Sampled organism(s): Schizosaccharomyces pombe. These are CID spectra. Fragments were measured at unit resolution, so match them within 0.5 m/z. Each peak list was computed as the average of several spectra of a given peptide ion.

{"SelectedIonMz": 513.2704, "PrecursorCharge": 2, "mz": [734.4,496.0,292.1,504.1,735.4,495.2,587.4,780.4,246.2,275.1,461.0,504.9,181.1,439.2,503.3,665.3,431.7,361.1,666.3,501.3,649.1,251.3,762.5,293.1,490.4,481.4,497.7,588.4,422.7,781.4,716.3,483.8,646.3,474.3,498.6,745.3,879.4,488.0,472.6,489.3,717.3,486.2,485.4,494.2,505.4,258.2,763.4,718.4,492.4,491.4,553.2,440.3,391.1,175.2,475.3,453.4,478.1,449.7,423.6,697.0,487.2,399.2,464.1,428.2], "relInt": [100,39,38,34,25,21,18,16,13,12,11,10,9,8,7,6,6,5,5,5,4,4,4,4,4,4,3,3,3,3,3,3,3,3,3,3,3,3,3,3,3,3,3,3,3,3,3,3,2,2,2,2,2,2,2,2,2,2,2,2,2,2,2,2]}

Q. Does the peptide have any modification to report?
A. Yes. Modification entry: oxidation on M3.

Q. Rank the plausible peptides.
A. YQM(ox)LLDVK, probability 0.99

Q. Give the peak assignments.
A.
y6: 734.4
b2: 292.1
parent-H2O++: 504.1
y6 isotope: 735.4
y5: 587.4
b6: 780.4
y2: 246.2
b2-NH3: 275.1
b3: 439.2
b5: 665.3
y5 isotope: 588.4
b6 isotope: 781.4
y4: 474.3
b7: 879.4
b3 isotope: 440.3